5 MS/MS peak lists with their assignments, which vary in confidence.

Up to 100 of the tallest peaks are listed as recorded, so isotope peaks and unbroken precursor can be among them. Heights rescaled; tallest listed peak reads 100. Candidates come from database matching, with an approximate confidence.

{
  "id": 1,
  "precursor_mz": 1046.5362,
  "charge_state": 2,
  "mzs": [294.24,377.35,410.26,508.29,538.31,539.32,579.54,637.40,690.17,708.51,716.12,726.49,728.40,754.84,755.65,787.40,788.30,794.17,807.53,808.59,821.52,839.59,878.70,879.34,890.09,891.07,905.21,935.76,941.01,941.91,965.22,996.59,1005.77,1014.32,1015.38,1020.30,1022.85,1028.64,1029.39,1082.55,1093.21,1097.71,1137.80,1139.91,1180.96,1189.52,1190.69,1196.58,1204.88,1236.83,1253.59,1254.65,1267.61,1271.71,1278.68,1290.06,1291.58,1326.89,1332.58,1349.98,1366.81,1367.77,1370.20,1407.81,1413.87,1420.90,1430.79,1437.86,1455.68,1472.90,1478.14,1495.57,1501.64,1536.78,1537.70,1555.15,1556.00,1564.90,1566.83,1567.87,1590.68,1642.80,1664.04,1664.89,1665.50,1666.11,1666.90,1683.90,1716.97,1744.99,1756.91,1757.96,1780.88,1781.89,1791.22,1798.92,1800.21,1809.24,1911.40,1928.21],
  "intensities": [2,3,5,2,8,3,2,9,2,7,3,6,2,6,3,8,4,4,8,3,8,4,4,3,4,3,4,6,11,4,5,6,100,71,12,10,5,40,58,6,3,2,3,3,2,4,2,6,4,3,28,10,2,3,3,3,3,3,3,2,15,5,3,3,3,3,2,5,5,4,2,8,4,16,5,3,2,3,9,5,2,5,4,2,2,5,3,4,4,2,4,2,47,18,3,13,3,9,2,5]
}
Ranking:
1. (ac)-LKLEAELGNM(ox)QGLVEDFK (0.85)
2. none of these (0.15)
Elemental formula: C92H150N22O31S
Fragment assignments:
294.24	y_2+
508.29	b_4-H2O+
538.31	y_4+
539.32	y_4+ M+1
637.40	y_5+
708.51	b_6-H2O+
726.49	b_6+
807.53	y_7+
808.59	y_7+ M+1
821.52	b_7-H2O+
839.59	b_7+
878.70	b_8-H2O+
1082.55	y_9+
1196.58	y_10+
1253.59	y_11+
1254.65	y_11+ M+1
1267.61	b_11-H2O+
1366.81	y_12+
1367.77	y_12+ M+1
1437.86	b_13-H2O+
1536.78	b_14-H2O+
1537.70	b_14-H2O+ M+1
1566.83	y_14+
1567.87	y_14+ M+1
1683.90	b_15+
1780.88	b_16-H2O+
1798.92	b_16+

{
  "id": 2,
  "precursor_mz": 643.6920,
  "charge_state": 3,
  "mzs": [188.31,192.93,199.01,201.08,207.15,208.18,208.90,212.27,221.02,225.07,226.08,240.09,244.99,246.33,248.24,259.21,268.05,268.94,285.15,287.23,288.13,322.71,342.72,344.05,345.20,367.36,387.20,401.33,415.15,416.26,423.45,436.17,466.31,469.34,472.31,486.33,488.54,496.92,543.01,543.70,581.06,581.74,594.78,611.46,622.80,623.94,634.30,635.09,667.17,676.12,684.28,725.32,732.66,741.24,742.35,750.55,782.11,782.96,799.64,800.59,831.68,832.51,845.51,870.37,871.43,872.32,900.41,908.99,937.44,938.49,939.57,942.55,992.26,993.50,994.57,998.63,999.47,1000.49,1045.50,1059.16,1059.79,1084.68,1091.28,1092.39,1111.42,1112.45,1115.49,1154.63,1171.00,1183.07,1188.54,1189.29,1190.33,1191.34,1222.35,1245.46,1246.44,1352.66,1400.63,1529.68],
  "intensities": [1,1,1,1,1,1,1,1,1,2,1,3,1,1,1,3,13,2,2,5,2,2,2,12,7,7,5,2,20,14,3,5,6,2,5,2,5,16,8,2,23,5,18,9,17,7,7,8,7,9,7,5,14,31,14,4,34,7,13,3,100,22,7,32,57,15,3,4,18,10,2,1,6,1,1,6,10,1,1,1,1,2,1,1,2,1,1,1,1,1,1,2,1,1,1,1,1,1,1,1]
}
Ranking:
1. (+26)-LQVVLEHM(ox)PVGPDAILR (0.75)
2. none of these (0.25)
Fragment assignments:
240.09	a_2+
268.05	b_2+
367.36	b_3+
423.45	b_7++
466.31	b_4+
469.34	y_9++
472.31	y_4+
496.92	b_8++
543.01	y_10++
594.78	b_10++
611.46	y_11++
676.12	y_12++
684.28	y_6+
732.66	y_13++
741.24	y_7+
742.35	y_7+ M+1
782.11	y_14++
831.68	y_15++
845.51	b_7+
937.44	y_9+
938.49	y_9+ M+1
992.26	b_8+

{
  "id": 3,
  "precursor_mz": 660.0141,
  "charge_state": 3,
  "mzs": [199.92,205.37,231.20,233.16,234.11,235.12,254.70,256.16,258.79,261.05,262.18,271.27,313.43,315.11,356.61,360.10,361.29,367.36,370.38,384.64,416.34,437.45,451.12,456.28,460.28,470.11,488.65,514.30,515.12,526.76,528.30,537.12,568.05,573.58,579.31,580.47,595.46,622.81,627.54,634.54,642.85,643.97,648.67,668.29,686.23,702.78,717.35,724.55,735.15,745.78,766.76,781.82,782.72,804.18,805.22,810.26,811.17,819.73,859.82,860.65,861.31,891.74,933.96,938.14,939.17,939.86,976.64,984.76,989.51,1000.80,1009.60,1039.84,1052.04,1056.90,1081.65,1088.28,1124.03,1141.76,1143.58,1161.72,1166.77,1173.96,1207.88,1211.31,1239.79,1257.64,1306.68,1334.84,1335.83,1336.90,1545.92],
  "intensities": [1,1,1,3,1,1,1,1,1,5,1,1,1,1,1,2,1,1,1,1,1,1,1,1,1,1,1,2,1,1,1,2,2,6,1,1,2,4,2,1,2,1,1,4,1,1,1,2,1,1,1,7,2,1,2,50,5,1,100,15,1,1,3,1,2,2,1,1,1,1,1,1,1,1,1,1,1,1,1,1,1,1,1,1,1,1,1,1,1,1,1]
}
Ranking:
1. LFVGNLPADITE(me)DEFKR (0.25)
2. LFVGNLPAD(me)ITEDEFKR (0.10)
3. none of these (0.65)
Fragment assignments (best match):
233.16	a_2+
261.05	b_2+
360.10	b_3+
573.58	y_15+++
642.85	b_12++
668.29	y_11++
781.82	y_13++
810.26	y_14++
859.82	y_15++

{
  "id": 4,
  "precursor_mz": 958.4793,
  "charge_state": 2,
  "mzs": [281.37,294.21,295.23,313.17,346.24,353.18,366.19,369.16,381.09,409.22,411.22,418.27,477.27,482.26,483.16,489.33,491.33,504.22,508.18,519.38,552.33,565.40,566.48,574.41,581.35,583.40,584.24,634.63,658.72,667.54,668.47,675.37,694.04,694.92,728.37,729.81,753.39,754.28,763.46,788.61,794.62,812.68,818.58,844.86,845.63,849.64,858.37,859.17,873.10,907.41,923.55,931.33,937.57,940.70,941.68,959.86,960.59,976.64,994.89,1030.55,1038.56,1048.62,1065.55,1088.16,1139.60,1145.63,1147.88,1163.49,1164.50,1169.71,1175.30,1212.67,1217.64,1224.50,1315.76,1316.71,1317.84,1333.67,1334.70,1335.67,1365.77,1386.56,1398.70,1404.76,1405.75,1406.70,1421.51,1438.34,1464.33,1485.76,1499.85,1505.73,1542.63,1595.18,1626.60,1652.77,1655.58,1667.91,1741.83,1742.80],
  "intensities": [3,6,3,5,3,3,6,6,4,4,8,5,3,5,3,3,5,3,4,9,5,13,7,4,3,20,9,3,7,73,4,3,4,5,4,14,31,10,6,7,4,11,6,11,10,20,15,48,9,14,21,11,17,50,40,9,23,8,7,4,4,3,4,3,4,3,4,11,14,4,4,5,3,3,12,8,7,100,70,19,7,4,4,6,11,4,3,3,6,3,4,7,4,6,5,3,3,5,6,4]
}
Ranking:
1. AEPLTAPPTN(deam)GLPHTQDR (0.98)
Elemental formula: C82H130N24O29
Fragment assignments:
411.22	b_4+
418.27	y_3+
519.38	y_4+
565.40	b_6-H2O+
583.40	b_6+
584.24	b_6+ M+1
667.54	y_12++
753.39	y_6+
754.28	y_6+ M+1
858.37	y_16++
923.55	y_8+
1038.56	y_9+
1139.60	y_10+
1145.63	b_12-H2O+
1163.49	b_12+
1315.76	y_12-H2O+
1316.71	y_12-H2O+ M+1
1333.67	y_12+
1334.70	y_12+ M+1
1404.76	y_13+
1505.73	y_14+
1741.83	b_17+
1742.80	b_17+ M+1

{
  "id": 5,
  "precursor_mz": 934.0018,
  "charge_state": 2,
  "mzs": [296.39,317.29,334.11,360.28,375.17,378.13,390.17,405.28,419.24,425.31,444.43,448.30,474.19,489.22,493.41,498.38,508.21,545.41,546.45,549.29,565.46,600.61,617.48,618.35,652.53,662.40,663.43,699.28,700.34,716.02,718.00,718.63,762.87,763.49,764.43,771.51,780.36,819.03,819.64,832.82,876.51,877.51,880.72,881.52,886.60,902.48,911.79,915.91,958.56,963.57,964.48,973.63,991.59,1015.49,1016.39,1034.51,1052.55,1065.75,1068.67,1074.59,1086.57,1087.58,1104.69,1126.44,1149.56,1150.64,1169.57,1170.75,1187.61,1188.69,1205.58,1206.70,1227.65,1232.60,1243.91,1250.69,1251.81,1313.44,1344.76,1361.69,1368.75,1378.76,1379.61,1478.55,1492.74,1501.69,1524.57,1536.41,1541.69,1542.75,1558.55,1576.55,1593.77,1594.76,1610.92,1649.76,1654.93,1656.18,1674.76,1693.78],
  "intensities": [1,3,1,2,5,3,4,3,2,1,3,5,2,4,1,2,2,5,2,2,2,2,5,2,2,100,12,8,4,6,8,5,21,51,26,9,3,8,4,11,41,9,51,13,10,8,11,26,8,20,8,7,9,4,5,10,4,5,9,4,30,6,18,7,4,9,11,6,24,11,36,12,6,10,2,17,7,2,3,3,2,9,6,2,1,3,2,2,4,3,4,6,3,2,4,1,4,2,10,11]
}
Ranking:
1. IVLYQTDASLTPW(kyn)TVR (0.90)
Elemental formula: C85H135N21O26
Fragment assignments:
375.17	y_3+
489.22	b_4+
617.48	b_5+
618.35	b_5+ M+1
662.40	y_5+
663.43	y_5+ M+1
763.49	y_6+
764.43	y_6+ M+1
771.51	y_13++
876.51	y_7+
886.60	b_8-H2O+
963.57	y_8+
964.48	y_8+ M+1
973.63	b_9-H2O+
991.59	b_9+
1034.51	y_9+
1086.57	b_10-H2O+
1104.69	b_10+
1149.56	y_10+
1187.61	b_11-H2O+
1205.58	b_11+
1206.70	b_11+ M+1
1232.60	y_11-H2O+
1250.69	y_11+
1251.81	y_11+ M+1
1361.69	y_12-NH3+
1378.76	y_12+
1379.61	y_12+ M+1
1492.74	b_13+
1593.77	b_14+
1594.76	b_14+ M+1
1654.93	y_14+

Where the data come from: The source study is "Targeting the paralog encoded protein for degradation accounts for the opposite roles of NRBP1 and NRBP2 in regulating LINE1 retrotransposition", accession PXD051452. Derived from Homo sapiens. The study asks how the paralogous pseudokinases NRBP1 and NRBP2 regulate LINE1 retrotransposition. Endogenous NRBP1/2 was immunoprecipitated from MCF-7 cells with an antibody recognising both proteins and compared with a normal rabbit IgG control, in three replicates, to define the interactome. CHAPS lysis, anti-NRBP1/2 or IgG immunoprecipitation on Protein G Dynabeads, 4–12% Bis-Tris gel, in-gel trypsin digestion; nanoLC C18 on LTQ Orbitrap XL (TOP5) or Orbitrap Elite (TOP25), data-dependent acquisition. The peptides come from proteins digested with trypsin. Fragment tolerance: 0.5 m/z.